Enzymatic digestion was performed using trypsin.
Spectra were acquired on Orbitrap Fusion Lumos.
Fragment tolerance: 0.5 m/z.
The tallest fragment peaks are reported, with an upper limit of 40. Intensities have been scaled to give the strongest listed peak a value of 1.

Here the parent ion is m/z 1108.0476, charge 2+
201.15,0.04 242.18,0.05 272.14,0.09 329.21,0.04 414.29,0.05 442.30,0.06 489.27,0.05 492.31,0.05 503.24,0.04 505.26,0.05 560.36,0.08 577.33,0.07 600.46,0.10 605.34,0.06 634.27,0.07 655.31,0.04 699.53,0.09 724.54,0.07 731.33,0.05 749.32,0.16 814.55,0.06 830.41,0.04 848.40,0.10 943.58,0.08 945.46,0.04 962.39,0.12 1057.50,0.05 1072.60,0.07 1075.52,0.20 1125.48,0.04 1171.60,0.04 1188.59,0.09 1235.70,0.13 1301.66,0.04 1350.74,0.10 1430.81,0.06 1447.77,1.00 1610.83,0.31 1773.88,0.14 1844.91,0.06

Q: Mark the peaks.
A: 414.29 a5; 442.30 b5; 577.33 a6; 600.46 y5; 605.34 b6; 699.53 y6; 724.54 y12 2+; 814.55 y7; 848.40 b8-NH3; 943.58 y8; 962.39 b9-H2O; 1072.60 y9; 1125.48 b10-H2O; 1235.70 y10; 1350.74 y11; 1430.81 y12-NH3; 1447.77 y12; 1610.83 y13; 1773.88 y14; 1844.91 y15

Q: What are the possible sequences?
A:
#1 GIAEAYYPDYEEDVNLLLK (prob. 0.99)

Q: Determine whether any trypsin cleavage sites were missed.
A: No missed sites.

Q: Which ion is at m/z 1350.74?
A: The peak at m/z 1350.74 is assigned to y11, which represents the last 11 residues (DYEEDVNLLLK), charge 1+.

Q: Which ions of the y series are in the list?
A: y5, y6, y7, y8, y9, y10, y11, y12, y13, y14 and y15.

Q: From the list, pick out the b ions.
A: b5 and b6.